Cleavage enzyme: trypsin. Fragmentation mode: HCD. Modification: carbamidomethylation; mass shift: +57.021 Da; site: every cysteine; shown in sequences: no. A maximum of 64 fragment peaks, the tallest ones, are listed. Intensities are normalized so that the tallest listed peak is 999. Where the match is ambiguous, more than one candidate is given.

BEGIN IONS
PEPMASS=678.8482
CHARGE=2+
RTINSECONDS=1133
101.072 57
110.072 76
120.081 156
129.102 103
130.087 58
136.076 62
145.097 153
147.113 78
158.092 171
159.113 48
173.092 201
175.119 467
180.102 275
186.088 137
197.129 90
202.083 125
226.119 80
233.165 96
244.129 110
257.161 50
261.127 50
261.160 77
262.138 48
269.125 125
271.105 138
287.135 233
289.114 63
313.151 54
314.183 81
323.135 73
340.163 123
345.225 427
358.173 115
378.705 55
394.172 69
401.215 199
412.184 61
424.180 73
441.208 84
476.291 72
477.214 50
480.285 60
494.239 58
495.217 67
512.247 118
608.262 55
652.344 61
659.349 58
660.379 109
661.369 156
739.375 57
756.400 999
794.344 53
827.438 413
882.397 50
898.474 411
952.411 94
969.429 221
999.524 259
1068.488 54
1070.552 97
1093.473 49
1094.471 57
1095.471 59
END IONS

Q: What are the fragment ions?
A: 756.400 is y8 | 175.119 is y1 | 345.225 is y3 | 827.438 is y9 | 898.474 is y10 | 999.524 is y11 | 287.135 is b3 | 173.092 is b2 | 158.092 is y1-NH3 | 145.097 is a2 | 186.088 is internal-AN | 269.125 is b3-H2O | 340.163 is b4-H2O | 512.247 is b6-H2O | 358.173 is b4 | 244.129 is internal-ATA | 1070.552 is y12 | 441.208 is b5-H2O | 226.119 is internal-APG | 412.184 is internal-PGAAD | 659.349 is y7 | 739.375 is y8-NH3 | 378.705 is y8²⁺

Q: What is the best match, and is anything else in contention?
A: TANATAAPGAADGLR
Est. probability: 0.99

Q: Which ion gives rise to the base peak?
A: For m/z 756.400, the assignment is y8: the last 8 residues (PGAADGLR), charge 1+.

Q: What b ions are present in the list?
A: b2, b3 and b4.

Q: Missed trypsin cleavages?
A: Count: 0.